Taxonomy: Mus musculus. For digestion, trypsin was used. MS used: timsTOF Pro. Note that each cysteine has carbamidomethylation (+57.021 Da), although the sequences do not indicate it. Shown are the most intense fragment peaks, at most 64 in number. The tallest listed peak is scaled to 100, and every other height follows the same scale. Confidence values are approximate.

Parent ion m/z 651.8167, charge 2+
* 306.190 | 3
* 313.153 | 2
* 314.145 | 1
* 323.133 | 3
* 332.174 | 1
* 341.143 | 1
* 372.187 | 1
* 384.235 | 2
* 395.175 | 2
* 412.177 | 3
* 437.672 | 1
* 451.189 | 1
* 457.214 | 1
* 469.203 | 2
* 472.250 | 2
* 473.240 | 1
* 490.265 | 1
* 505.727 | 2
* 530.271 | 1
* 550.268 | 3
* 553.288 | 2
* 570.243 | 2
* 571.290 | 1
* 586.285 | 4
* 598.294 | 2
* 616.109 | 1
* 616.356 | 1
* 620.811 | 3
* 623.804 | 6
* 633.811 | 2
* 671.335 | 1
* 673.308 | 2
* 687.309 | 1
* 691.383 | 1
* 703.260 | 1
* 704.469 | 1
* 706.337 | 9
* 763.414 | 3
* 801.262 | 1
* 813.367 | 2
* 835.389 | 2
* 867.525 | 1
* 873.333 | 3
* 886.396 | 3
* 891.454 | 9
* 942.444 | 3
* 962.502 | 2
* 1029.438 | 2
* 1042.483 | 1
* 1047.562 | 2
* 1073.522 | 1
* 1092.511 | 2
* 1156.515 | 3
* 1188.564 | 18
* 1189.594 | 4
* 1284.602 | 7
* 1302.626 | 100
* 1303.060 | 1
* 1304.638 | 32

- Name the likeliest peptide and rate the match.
  GGPEAGKSEQSGAK
Probability correct: 0.99

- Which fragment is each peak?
  323.133 → b4-H2O
341.143 → b4
412.177 → b5
451.189 → b6-H2O
469.203 → b6
472.250 → y5-H2O
473.240 → y5-NH3
490.265 → y5
505.727 → b11-H2O 2+
570.243 → b13-NH3 2+
586.285 → y12-NH3 2+
706.337 → y7
813.367 → b9
891.454 → y9
962.502 → y10
1073.522 → y11-H2O
1156.515 → b13
1188.564 → y12
1302.626 → parent

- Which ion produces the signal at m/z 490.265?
  That peak, m/z 490.265, is y5: the last 5 residues (QSGAK), charge 1+.

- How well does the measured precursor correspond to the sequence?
  The mass error is -1.8 ppm, as the calculated m/z is 651.8179.

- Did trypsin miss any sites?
  Missed cleavage count: 1; located after K7.

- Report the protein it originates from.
  Heat shock protein beta-1 (Hspb1, P14602), residues 196 to 209.